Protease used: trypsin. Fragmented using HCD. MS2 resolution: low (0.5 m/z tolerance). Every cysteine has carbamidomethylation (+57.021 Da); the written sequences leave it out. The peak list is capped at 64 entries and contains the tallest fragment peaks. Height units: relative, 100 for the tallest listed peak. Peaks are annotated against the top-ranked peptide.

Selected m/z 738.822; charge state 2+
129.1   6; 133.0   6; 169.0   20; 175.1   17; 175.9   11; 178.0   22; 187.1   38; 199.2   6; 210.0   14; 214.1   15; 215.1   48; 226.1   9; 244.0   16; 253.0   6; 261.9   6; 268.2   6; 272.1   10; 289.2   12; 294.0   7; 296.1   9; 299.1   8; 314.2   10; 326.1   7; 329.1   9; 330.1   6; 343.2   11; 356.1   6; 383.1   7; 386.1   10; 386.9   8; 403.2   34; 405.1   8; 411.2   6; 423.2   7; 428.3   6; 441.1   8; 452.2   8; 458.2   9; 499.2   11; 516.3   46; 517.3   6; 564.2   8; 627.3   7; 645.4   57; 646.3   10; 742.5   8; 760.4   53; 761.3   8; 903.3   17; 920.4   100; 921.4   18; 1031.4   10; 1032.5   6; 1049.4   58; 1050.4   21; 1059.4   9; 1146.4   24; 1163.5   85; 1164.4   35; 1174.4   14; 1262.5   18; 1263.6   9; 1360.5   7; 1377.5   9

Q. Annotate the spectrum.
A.
y1 175.1
a2 187.1
b2 215.1
y2-NH3 272.1
y2 289.2
b3-H2O 296.1
b3 314.2
y3-NH3 386.1
y3 403.2
b4-NH3 411.2
b4 428.3
y4-NH3 499.2
y4 516.3
y4 isotope 517.3
y5-H2O 627.3
y5 645.4
y5 isotope 646.3
y6-H2O 742.5
y6 760.4
y6 isotope 761.3
y7-NH3 903.3
y7 920.4
y7 isotope 921.4
y8-H2O 1031.4
y8 1049.4
y8 isotope 1050.4
y9-NH3 1146.4
y9 1163.5
y9 isotope 1164.4
y10 1262.5
y10 isotope 1263.6
y11-NH3 1360.5
y11 1377.5

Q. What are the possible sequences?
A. VDVNECDELNNR
Confidence: 99%

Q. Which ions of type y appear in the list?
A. y1, y2, y3, y4, y5, y6, y7, y8, y9, y10 and y11.

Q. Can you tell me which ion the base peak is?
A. The m/z 920.4 peak is y7, meaning the last 7 residues (CDELNNR), charge 1+.

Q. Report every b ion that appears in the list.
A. b2, b3 and b4.